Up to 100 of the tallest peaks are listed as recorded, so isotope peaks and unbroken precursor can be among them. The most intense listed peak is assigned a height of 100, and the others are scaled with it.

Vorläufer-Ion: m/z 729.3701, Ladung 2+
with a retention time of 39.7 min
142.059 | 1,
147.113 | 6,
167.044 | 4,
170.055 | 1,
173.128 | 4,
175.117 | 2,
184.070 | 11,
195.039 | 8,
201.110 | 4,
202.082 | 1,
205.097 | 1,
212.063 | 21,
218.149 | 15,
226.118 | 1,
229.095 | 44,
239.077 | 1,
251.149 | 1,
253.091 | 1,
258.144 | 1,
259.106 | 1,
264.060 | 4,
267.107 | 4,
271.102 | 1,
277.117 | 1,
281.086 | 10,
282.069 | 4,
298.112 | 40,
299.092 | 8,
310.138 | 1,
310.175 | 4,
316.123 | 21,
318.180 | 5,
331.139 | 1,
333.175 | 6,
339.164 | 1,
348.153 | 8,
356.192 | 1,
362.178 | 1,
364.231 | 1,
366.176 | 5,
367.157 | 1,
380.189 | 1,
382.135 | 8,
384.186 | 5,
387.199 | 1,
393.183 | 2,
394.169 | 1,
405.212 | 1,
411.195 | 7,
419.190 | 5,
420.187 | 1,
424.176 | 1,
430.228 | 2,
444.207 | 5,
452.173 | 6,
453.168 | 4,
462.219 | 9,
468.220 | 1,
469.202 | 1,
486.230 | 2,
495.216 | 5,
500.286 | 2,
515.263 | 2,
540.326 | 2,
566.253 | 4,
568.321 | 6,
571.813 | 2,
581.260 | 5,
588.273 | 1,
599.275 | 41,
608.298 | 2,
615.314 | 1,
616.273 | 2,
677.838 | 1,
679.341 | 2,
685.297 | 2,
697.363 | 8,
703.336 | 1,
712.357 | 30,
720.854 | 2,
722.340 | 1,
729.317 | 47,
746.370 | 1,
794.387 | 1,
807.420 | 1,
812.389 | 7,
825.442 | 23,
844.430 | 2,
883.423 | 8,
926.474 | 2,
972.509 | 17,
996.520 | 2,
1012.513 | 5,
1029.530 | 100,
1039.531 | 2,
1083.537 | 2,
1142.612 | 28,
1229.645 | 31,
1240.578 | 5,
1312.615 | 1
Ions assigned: 147.113 is y1; 184.070 is internal NS-H2O; 202.082 is internal NS; 205.097 is internal GF; 212.063 is b2-NH3; 218.149 is y2; 229.095 is b2; 251.149 is internal IH; 258.144 is internal SIG; 267.107 is internal HE; 298.112 is b3-H2O; 316.123 is b3; 318.180 is internal IGF; 333.175 is y3; 362.178 is internal IHE-H2O; 364.231 is internal IIH; 380.189 is internal IHE; 382.135 is internal HED; 405.212 is internal SIGF; 411.195 is b4-H2O; 444.207 is y4-H2O; 453.168 is internal HEDA; 462.219 is y4; 468.220 is b5-H2O; 469.202 is b5-NH3; 486.230 is b5; 495.216 is internal IHED; 571.813 is y10 2+; 581.260 is y5-H2O; 599.275 is y5; 616.273 is b6-NH3; 712.357 is y6; 720.854 is prec-NH3 2+; 825.442 is y7; 972.509 is y8; 996.520 is b9; 1029.530 is y9; 1142.612 is y10; 1229.645 is y11; 1240.578 is b11
Best match: NNSIGFIIHEDAK [99%]
Cleavage: one end was not made by the enzyme

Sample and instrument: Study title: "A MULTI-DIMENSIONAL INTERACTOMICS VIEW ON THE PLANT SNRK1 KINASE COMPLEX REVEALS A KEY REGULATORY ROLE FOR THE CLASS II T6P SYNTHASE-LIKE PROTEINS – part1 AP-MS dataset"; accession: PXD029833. The biological source of the sample is Arabidopsis thaliana. The study maps the protein interaction landscape of the plant SnRK1 kinase complex in Arabidopsis. This part holds affinity purification–mass spectrometry runs of GSrhino-tagged SnRK1 subunits and interactors, expressed in cell cultures or seedlings, with some experiments using DSP cross-linking or digitonin. Peptides were generated by digestion with trypsin.